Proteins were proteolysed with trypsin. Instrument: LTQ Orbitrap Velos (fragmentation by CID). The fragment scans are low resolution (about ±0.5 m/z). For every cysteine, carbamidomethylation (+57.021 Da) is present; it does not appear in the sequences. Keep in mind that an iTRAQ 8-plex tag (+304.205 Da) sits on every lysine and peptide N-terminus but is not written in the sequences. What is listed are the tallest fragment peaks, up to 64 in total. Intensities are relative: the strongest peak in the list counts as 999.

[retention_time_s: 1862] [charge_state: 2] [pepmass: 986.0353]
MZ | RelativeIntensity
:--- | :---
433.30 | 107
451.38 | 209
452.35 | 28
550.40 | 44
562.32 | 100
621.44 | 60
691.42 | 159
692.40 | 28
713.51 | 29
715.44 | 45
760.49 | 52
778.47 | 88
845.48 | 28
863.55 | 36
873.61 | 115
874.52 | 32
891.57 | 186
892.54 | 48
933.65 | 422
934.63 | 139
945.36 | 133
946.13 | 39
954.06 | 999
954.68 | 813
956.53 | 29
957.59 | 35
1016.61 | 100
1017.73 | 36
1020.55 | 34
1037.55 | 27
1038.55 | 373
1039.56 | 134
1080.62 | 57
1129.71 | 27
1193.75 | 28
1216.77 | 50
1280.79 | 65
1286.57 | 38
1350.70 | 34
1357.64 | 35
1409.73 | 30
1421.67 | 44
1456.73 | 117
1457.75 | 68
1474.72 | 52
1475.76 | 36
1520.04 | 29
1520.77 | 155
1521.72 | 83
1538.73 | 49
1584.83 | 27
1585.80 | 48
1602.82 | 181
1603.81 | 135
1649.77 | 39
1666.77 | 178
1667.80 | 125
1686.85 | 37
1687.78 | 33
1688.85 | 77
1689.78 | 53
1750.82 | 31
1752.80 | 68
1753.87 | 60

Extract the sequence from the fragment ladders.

The precursor sits at m/z 986.0353 with charge 2+, so the neutral mass is 1970.056 Da.

Take water plus a proton (19.018) as the start and read the y series from the C-terminus:
y1 451.38: +432.36 = K(+304.21)
y2 550.40: +99.02 = V
y3 621.44: +71.04 = A
y 933.65: +312.21 = possibly R + R
y 1080.62: +146.97 = possibly F, or M(+15.99)
y 1193.75: +113.13 = L/I
y 1280.79: +87.04 = S
y 1409.73: +128.94 = E
y 1538.73: +129.00 = E
The whole peptide (MH+) lies 432.33 above the last y ion, matching Q with the terminal +304.21

b ions, from the N-terminus, starting at a proton (1.007):
b1 433.30: +432.29 = Q with the terminal +304.21
b2 562.32: +129.02 = E
b3 691.42: +129.10 = E
b4 778.47: +87.05 = S
b5 891.57: +113.10 = L/I
b6 1038.55: +146.98 = possibly F, or M(+15.99)
b 1350.70: +312.15 = possibly R + R
b 1421.67: +70.97 = A
b 1520.77: +99.10 = V
Interval from the last b ion to the full peptide (MH+ less H2O): 432.28 = K(+304.21)

That gives QEESL[146.98 Da][312.15 Da]AVK; these steps do not settle the rest. L = Leu or Ile.

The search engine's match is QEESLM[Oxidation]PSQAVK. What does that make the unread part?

146.98: M[Oxidation], 147.035 by calculation
312.15: PSQ, 312.143 by calculation
Peptide mass: 1970.060 Da (calculated).

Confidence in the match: 99%
Fragment annotation: 451.38 (y(1)) | 550.40 (y(2)) | 621.44 (y(3)) | 933.65 (y(6)) | 1080.62 (y(7)) | 1193.75 (y(8)) | 1280.79 (y(9)) | 1409.73 (y(10)) | 1538.73 (y(11)) | 433.30 (b(1)) | 562.32 (b(2)) | 691.42 (b(3)) | 778.47 (b(4)) | 891.57 (b(5)) | 1038.55 (b(6)) | 1350.70 (b(9)) | 1421.67 (b(10)) | 1520.77 (b(11)) | 760.49 (b(4)-H2O) | 873.61 (b(5)-H2O) | 1020.55 (b(6)-H2O) | 863.55 (a(5)) | 452.35 (y(1) isotope) | 692.40 (b(3) isotope) | 892.54 (b(5) isotope) | 934.63 (y(6) isotope) | 1039.56 (b(6) isotope) | 1521.72 (b(11) isotope)